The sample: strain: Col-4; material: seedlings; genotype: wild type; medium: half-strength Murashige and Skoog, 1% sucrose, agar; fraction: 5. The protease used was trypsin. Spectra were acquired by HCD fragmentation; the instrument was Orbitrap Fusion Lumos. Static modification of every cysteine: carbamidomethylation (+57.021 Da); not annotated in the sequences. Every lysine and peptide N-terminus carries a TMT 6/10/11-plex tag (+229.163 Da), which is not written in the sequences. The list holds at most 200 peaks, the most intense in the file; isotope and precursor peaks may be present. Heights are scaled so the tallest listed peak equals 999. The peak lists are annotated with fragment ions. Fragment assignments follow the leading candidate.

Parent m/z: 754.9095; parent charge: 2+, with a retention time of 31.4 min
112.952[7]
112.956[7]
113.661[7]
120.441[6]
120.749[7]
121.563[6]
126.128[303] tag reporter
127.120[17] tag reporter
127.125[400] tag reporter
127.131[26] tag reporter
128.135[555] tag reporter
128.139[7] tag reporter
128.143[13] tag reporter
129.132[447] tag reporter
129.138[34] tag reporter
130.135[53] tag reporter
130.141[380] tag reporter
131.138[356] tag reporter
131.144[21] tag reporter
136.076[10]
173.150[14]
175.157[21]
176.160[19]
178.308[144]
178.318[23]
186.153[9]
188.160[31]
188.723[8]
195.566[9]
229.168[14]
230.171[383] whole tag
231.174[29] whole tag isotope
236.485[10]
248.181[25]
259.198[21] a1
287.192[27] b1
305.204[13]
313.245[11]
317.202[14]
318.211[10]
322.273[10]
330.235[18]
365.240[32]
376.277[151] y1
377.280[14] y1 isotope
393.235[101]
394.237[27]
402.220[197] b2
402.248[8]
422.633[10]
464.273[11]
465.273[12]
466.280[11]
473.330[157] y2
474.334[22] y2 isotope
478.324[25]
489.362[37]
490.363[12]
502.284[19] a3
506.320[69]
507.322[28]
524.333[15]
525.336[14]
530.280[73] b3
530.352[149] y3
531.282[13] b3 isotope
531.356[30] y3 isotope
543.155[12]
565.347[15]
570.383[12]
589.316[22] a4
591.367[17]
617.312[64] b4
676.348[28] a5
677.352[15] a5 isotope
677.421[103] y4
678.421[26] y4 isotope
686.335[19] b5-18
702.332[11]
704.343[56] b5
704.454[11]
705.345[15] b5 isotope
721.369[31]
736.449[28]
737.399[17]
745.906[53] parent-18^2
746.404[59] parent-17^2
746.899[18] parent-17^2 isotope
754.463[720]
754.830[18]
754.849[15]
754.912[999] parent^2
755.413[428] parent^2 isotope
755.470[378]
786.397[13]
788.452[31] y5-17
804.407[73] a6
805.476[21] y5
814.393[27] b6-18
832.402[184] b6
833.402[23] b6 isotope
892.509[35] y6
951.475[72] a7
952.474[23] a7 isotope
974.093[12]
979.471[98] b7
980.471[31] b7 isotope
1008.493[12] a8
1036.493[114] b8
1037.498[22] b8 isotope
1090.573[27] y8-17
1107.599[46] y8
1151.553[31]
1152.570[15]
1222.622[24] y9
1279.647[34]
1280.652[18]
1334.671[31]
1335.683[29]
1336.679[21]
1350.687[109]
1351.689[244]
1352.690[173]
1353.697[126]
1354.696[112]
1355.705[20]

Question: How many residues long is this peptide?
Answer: Length: 10 residues.

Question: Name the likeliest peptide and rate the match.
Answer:
- GDQSSQFGPK - 99%

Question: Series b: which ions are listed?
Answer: b1, b2, b3, b4, b5, b6, b7 and b8.

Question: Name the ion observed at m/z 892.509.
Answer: The peak at m/z 892.509 is the ion y6, which here means the last 6 residues (SQFGPK), charge 1+.